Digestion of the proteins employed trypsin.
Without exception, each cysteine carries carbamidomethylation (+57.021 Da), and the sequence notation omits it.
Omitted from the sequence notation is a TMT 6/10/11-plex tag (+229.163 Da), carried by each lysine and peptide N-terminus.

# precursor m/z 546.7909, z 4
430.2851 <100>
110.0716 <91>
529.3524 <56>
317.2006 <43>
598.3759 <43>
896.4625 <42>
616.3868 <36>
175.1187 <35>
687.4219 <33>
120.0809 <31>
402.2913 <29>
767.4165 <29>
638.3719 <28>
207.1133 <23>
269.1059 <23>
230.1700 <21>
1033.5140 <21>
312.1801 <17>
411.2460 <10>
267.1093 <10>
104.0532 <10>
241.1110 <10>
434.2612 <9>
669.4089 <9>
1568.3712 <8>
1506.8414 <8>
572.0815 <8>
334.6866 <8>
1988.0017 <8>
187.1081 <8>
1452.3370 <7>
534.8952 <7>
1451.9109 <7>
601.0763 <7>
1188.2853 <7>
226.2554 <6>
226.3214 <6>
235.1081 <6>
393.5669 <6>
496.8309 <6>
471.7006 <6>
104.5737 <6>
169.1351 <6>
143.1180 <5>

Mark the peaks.
104.05 [imm(M)] | 110.07 [imm(H)] | 120.08 [imm(F)] | 175.12 [y1] | 187.11 [internal VS] | 207.11 [internal SF-CO] | 230.17 [tag ion] | 235.11 [internal SF] | 241.11 [internal MH-CO] | 267.11 [internal HE] | 269.11 [internal MH] | 312.18 [y2] | 317.20 [b1] | 402.29 [a2] | 411.25 [y3] | 430.29 [b2] | 529.35 [b3] | 598.38 [b4-H2O] | 616.39 [b4] | 638.37 [y6] | 669.41 [b5-H2O] | 687.42 [b5] | 767.42 [y7] | 896.46 [y8] | 1033.51 [y9]

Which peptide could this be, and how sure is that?
SLVSAVSFMHEEAGVVHR (0.99)

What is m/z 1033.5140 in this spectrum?
m/z 1033.5140 is assigned as y9, that is, the last 9 residues (HEEAGVVHR), charge 1+.

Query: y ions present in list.
y1, y2, y3, y6, y7, y8 and y9.

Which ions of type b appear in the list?
b1, b2, b3, b4 and b5.

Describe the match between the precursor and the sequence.
Using the theoretical m/z of 546.7913, one obtains an error of -0.7 ppm.